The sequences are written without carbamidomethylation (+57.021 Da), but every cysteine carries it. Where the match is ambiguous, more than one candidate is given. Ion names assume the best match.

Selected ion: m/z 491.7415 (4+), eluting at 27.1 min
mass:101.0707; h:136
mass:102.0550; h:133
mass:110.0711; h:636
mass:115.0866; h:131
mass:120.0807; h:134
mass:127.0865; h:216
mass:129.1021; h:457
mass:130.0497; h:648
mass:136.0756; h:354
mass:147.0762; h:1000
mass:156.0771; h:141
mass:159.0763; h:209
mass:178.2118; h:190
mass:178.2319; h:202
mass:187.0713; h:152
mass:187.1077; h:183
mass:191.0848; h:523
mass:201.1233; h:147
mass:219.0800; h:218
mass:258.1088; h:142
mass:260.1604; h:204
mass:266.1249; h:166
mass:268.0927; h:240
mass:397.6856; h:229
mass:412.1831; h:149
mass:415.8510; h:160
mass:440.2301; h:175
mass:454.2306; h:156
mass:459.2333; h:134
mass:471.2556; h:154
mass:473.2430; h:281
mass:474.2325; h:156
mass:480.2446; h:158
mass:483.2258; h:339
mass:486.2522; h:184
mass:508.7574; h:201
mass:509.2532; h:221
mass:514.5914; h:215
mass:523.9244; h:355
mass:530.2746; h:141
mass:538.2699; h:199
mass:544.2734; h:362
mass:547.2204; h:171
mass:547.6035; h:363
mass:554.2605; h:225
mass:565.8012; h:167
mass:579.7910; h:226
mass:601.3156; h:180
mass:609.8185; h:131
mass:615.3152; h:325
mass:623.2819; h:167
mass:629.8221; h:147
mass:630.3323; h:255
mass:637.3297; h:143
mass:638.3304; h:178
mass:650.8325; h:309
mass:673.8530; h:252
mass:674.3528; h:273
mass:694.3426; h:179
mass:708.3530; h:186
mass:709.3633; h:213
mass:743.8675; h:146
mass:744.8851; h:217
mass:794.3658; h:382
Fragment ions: y1 = 147.0762, y1-NH3 = 130.0497, immonium H = 110.0711, a2 = 191.0848, y14+++ = 473.2430, y13++ 13C = 674.3528, y13++ = 673.8530, b7-CH4SO = 554.2605, b2 = 219.0800, y15++ = 744.8851, y14++ = 709.3633, y2 = 260.1604, y12++ = 638.3304, b6 = 547.2204, int(AGH) = 266.1249, b5-CH4SO = 412.1831, y12-NH3++ = 629.8221, int(ADA) = 258.1088, immonium Q = 101.0707, y11++ = 609.8185
Putative IDs:
- M(+15.99)ADAAAAAGHKTQQAGHAIQ (probable, 90%)
PTMs: oxidation on M1
Bonds covered: 8 of 19
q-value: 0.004
Neutral mass: 1962.937 Da
Stretches of unproven order: M1-A2, D3-A5, H10-A18

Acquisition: The study covers Hordeum vulgare subsp. vulgare and Komagataella phaffii. The study characterises the cleavage specificity of recombinant barley endoprotease B, secreted by Komagataella phaffii, in four brewing matrices (raw barley, malt, wort and beer). Matrix extracts were incubated in triplicate with the enzyme or with water as a reference. Released peptides were analysed by peptidomics to derive cleavage motifs and gluten peptide hydrolysis. The peptides were measured without protease digestion. MS/MS on Orbitrap Fusion Lumos, fragmentation by HCD.